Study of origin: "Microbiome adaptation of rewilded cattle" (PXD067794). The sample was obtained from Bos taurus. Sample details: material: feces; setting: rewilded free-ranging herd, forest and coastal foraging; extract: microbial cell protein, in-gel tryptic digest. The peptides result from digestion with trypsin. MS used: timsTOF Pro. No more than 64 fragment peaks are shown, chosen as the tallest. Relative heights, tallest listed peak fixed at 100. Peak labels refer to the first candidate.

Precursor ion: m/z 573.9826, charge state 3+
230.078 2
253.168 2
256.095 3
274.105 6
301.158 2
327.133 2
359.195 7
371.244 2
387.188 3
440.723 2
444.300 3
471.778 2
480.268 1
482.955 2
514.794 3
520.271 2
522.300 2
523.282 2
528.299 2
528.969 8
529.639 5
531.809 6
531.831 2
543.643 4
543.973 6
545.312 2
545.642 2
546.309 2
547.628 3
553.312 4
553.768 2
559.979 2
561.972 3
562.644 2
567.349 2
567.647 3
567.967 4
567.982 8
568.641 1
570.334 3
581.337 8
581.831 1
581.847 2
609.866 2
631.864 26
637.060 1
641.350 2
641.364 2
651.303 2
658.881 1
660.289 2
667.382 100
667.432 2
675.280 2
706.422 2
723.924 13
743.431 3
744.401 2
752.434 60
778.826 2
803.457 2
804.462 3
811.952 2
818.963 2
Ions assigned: 444.300 is y3 | 531.809 is y9++ | 581.337 is y10++ | 631.864 is y11++ | 667.382 is y12++ | 723.924 is y13++ | 482.955 is y13+++ | 752.434 is y14++ | 274.105 is b3 | 387.188 is b4 | 743.431 is y14-H2O++ | 256.095 is b3-H2O | 359.195 is a4 | 567.982 is parent-H2O+++
Candidates, best first:
1. N[Deamidated]TGIATVVLGAYDLRR	high, 85%
Modified residues: deamidation on N1
Elemental formula: C75H126N22O24
Calculated mass: 1718.9315 Da
Precursor error: -3.2 ppm
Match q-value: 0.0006
Protein match: Azurocidin (AZU1, A0AAA9RU90)
Position in protein: 279-294
Organism: Bos taurus
Observed mass: 1718.926 Da
Order not shown by the fragments: N1-T2, V8-D13, L14-R16